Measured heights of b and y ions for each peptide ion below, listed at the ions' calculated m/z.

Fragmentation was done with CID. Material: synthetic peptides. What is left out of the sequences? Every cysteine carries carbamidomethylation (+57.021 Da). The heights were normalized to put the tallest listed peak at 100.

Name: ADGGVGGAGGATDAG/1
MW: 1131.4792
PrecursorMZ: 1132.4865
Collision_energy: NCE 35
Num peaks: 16
514.226 1 b7
548.231 13 y7
585.263 12 b8
619.268 11 y8
642.284 7 b9
676.290 20 y9
699.306 9 b10
733.311 72 y10
770.343 38 b11
832.380 12 y11
871.390 33 b12
889.401 16 y12
946.422 53 y13
986.417 100 b13
1057.454 95 b14
1061.449 3 y14

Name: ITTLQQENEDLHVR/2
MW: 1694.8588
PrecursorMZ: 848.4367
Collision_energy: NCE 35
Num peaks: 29
274.187 10 y2
316.187 3 b3
411.246 48 y3
429.271 6 b4
441.725 1 y7^2+
524.330 49 y4
557.329 10 b5
570.276 3 y9^2+
634.305 13 y10^2+
639.357 37 y5
685.388 8 b6
690.847 35 y11^2+
741.371 92 y12^2+
761.381 3 b13^2+
768.400 24 y6
791.895 30 y13^2+
814.430 10 b7
882.443 68 y7
928.473 5 b8
1011.485 75 y8
1057.516 10 b9
1139.544 100 y9
1172.543 17 b10
1267.603 58 y10
1285.627 9 b11
1380.687 7 y11
1422.686 20 b12
1481.734 6 y12
1521.754 22 b13

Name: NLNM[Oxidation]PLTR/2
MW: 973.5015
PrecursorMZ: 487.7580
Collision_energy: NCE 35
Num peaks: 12
175.119 6 y1
228.134 30 b2
276.167 7 y2
342.177 6 b3
374.195 15 y6^2+
389.251 1 y3
430.737 17 y7^2+
586.265 2 b5
633.339 19 y5
699.349 8 b6
747.382 100 y6
800.397 3 b7

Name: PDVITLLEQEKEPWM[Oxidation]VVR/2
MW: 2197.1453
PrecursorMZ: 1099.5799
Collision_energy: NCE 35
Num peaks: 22
425.239 6 b4
526.287 6 b5
639.371 18 b6
752.455 12 b7
803.423 100 y6
881.498 18 b8
887.464 18 y14^2+
932.466 53 y7
944.006 6 y15^2+
993.540 41 y16^2+
1009.556 18 b9
1060.561 41 y8
1138.599 29 b10
1189.603 29 y9
1266.694 29 b11
1317.662 35 y10
1395.737 100 b12
1446.705 47 y11
1559.789 35 y12
1672.873 12 y13
1678.869 6 b14
1773.920 6 y14

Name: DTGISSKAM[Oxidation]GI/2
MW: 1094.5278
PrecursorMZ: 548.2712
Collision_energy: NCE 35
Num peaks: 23
189.123 7 y2
217.082 5 b2
274.103 8 b3
336.159 4 y3
355.181 2 y7^2+
387.187 23 b4
407.196 3 y4
411.723 2 y8^2+
440.234 8 y9^2+
454.213 9 b9^2+
474.219 12 b5
482.724 11 b10^2+
490.758 6 y10^2+
535.291 12 y5
561.251 3 b6
622.323 20 y6
689.346 3 b7
709.355 100 y7
760.384 5 b8
822.439 4 y8
879.460 16 y9
907.419 17 b9
964.440 2 b10

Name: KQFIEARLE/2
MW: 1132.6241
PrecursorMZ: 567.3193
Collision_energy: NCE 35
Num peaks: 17
257.161 6 b2
261.145 3 y2
365.708 2 y6^2+
404.229 5 b3
417.246 8 y3
437.251 10 b7^2+
488.283 41 y4
503.272 11 y8^2+
517.313 7 b4
617.325 39 y5
646.356 12 b5
717.393 2 b6
730.409 41 y6
873.494 2 b7
877.478 100 y7
986.578 1 b8
1005.536 78 y8

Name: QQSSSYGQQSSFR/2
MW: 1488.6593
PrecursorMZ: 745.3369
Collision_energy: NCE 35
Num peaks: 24
257.124 3 b2
322.187 8 y2
344.156 5 b3
409.219 18 y3
431.188 4 b4
486.730 1 y8^2+
496.251 42 y4
518.221 4 b5
530.246 3 y9^2+
573.762 4 y10^2+
617.278 9 y11^2+
624.310 41 y5
681.284 12 b6
752.369 12 y6
809.390 100 y7
866.364 5 b8
972.453 54 y8
994.422 7 b9
1059.485 36 y9
1081.454 5 b10
1146.517 28 y10
1168.487 3 b11
1233.549 15 y11
1315.555 3 b12

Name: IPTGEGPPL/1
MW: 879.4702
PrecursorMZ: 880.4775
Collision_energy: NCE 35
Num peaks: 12
312.192 2 b3
326.207 82 y3
369.213 3 b4
383.229 26 y4
498.256 69 b5
512.271 4 y5
555.277 51 b6
569.293 20 y6
652.330 32 b7
670.341 22 y7
749.383 48 b8
767.393 100 y8

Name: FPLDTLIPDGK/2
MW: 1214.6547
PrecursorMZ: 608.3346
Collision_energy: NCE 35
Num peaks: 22
204.134 23 y2
245.128 12 b2
319.161 6 y3
358.213 8 b3
372.219 3 y7^2+
416.214 100 y4
429.732 3 y8^2+
473.239 27 b4
486.274 9 y9^2+
529.298 27 y5
534.800 84 y10^2+
574.287 9 b5
642.382 17 y6
687.371 19 b6
743.430 25 y7
800.455 55 b7
858.457 38 y8
897.508 3 b8
971.541 39 y9
1012.535 45 b9
1068.594 12 y10
1069.556 9 b10

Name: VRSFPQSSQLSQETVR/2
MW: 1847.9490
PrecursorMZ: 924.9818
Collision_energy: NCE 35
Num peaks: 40
274.187 3 y2
343.209 9 b3
375.235 26 y3
445.230 3 b8^2+
480.759 3 y8^2+
490.277 20 b4
504.278 8 y4
509.259 3 b9^2+
565.801 3 b10^2+
587.330 5 b5
609.317 5 b11^2+
631.820 3 y11^2+
632.336 12 y5
673.347 6 b12^2+
680.347 32 y12^2+
715.389 21 b6
719.368 33 y6
737.868 5 b13^2+
753.881 8 y13^2+
788.392 5 b14^2+
797.397 6 y14^2+
802.421 15 b7
832.452 32 y7
837.926 5 b15^2+
875.448 11 y15^2+
889.453 23 b8
960.511 15 y8
1017.511 26 b9
1047.543 30 y9
1130.595 33 b10
1134.575 50 y10
1217.627 14 b11
1262.634 11 y11
1345.686 14 b12
1359.686 100 y12
1474.729 50 b13
1506.755 18 y13
1575.776 17 b14
1593.787 36 y14
1674.845 29 b15

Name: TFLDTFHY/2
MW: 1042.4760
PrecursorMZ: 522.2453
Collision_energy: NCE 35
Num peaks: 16
182.081 6 y1
249.123 38 b2
319.140 2 y2
341.645 2 y5^2+
362.207 8 b3
398.187 1 y6^2+
431.708 7 b7^2+
466.208 4 y3
471.721 3 y7^2+
477.234 5 b4
567.256 7 y4
578.282 2 b5
682.283 26 y5
795.367 100 y6
862.409 8 b7
942.436 1 y7

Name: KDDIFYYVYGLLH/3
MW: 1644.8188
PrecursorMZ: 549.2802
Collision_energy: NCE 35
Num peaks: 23
269.161 4 y2
301.668 23 y5^2+
310.158 1 b5^2+
351.203 13 y6^2+
382.245 8 y3
391.690 5 b6^2+
432.734 12 y7^2+
439.266 75 y4
472.240 8 b4
473.221 23 b7^2+
514.266 10 y8^2+
522.755 63 b8^2+
602.330 100 y5
604.287 59 b9^2+
619.309 10 b5
632.798 9 b10^2+
689.340 9 b11^2+
701.398 20 y6
745.882 6 b12^2+
782.372 20 b6
864.461 6 y7
945.435 35 b7
1044.504 21 b8